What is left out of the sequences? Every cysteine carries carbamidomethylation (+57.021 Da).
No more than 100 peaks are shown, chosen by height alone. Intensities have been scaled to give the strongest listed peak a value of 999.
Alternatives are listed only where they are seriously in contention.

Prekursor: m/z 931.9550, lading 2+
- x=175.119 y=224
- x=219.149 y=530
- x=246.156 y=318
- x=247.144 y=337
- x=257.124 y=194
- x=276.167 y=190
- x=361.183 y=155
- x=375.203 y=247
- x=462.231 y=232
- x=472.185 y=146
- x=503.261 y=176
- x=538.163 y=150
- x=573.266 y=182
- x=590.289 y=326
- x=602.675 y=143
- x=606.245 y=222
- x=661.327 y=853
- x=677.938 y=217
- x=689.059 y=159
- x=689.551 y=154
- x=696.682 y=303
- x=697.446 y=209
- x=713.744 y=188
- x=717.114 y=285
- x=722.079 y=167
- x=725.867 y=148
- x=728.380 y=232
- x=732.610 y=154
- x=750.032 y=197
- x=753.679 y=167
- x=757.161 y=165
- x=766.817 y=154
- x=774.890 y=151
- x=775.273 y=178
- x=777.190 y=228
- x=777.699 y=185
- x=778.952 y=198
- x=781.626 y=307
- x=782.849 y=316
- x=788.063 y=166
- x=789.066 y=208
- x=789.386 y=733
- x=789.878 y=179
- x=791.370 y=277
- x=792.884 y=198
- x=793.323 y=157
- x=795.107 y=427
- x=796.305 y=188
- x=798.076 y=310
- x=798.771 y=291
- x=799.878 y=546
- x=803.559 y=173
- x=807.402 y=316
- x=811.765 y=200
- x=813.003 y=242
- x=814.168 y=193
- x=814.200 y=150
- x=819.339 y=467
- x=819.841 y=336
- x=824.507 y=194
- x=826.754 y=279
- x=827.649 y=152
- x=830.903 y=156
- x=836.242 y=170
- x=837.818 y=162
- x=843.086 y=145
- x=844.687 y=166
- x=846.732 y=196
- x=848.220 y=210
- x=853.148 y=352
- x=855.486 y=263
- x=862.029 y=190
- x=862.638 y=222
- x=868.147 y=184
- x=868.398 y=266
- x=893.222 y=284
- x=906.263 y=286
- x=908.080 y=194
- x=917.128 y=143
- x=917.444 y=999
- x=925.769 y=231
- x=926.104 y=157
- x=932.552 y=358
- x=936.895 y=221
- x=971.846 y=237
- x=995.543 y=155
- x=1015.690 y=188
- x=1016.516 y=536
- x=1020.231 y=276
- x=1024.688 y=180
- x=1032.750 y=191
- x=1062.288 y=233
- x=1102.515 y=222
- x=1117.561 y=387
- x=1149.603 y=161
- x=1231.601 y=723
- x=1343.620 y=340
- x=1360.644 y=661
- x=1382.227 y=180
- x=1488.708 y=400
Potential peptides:
- FVQQENTVQQAQTDAR	99%
Modified residues: none | Theoretical neutral mass: 1861.8919 Da | Share of listed intensity explained: 34% | Bonds covered: 14 of 15 | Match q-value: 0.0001 | Species: Toxoplasma gondii
Assigned peaks:
175.119 y1
246.156 y2
361.183 y3
462.231 y4
590.289 y5
661.327 y6
789.386 y7
917.444 y8
1016.516 y9
1117.561 y10
1231.601 y11
1360.644 y12
1488.708 y13
247.144 b2
375.203 b3
503.261 b4
573.266 y5-17
1343.620 y12-17
799.878 y14-18^2
219.149 a2

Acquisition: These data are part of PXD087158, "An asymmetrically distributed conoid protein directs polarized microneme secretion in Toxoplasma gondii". The sample derives from Toxoplasma gondii ME49. Sample conditions: extract: streptavidin enrichment of biotinylated proteins, in-gel tryptic digest. Proteolytic enzyme: trypsin.